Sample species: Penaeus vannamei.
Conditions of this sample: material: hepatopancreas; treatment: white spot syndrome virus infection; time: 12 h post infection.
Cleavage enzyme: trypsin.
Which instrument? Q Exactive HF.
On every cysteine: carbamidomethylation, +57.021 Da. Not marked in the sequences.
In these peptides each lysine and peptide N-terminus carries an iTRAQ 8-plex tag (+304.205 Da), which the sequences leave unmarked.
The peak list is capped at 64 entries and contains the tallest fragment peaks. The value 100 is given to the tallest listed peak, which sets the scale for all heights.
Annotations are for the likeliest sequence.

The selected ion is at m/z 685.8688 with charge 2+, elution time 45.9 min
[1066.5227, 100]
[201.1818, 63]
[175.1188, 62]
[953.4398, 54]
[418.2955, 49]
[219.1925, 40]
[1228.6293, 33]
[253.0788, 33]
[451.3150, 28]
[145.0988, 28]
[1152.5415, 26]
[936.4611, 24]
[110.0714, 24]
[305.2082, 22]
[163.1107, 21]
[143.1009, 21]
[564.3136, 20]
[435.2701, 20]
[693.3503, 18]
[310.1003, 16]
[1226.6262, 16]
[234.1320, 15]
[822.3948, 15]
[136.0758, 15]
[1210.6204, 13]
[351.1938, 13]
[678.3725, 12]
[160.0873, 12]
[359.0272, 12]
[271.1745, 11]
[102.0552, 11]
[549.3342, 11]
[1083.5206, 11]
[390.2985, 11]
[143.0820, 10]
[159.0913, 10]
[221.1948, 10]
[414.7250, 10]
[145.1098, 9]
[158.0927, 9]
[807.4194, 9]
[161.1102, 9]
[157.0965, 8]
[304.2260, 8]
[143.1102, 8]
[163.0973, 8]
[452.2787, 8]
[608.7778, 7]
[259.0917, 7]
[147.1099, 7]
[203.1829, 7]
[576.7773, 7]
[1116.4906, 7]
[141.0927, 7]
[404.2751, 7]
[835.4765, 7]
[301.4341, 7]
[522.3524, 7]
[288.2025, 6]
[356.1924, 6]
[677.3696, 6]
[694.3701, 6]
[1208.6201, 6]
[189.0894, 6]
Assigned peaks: 175.1188: y1; 288.2025: y2; 435.2701: y3; 564.3136: y4; 693.3503: y5; 822.3948: y6; 953.4398: y7; 418.2955: b1; 549.3342: b2; 678.3725: b3; 807.4194: b4; 936.4611: b5; 1083.5206: b6; 158.0927: y1-NH3; 271.1745: y2-NH3; 390.2985: a1; 102.0552: imm(E)
Plausible peptides:
  LMEEEFIR (99%)
Molecular formula: C54[13C]7H99N14[15N]O18S | Monoisotopic mass: 1369.7218 Da | Error: +0.9 ppm | Explained intensity: 32% | Cleavages seen: 7 of 7 | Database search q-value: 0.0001 | Protein: 26S protease regulatory subunit 4 (C7M84_023157, A0A3R7NCQ6) | Position in protein: 34-41 | Neutral mass: 1369.723 Da | Cleavage: one end was not made by the enzyme | Residues the ladder does not order: none